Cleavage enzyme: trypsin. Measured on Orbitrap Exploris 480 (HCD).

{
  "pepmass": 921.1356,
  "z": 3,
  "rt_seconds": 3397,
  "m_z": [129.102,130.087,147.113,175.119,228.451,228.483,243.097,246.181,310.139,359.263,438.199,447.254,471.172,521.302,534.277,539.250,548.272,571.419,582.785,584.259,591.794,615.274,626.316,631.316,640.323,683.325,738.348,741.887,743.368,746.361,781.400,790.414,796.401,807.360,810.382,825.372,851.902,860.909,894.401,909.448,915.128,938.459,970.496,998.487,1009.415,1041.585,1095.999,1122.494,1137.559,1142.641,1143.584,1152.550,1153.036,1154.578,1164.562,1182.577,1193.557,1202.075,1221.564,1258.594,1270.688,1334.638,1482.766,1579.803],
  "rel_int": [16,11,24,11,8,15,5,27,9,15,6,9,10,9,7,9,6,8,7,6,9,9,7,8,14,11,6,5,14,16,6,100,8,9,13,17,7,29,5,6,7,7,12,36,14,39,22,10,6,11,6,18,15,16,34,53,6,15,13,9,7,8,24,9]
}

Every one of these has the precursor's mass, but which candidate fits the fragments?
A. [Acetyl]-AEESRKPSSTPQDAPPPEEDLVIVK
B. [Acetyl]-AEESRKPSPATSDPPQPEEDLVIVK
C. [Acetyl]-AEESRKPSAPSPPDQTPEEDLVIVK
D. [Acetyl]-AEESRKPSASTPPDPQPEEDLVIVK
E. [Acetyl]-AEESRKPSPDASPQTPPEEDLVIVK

Option C.

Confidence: near certain
Identified fragments:
- y14^2, 790.414
- b11, 1182.577
- y9, 1041.585
- b9, 998.487
- b11-18, 1164.562
- b16^2, 860.909
- y2, 246.181
- y13, 1482.766
- y1, 147.113
- b20^2, 1095.999
- b21^2, 1152.550
- y1-18, 129.102
- a11, 1154.578
- b14^2, 746.361
- y3, 359.263
- b22^2, 1202.075
- b12^2, 640.323
- b6, 743.368
- b15^2, 810.382
- a9, 970.496
- int. PEEDLV, 683.325
- y1-17, 130.087
- y10, 1142.641
- int. PEED, 471.172
- y9^2, 521.302
- b11^2, 591.794
- int. PPD, 310.139
- y14, 1579.803
- b23^2, 1258.594
- b5, 615.274
- b12-18^2, 631.316
- y5, 571.419
- y11, 1270.688
- b11-18^2, 582.785
- b16-18^2, 851.902
- p-18^3, 915.128
- b22-17^2, 1193.557
- y14-18^2, 781.400
- int. PPDQ, 438.199
- y21-17^2, 1143.584
- int. PEEDL, 584.259
- b10^2, 548.272
- b17^2, 909.448
- y13^2, 741.887
- b2, 243.097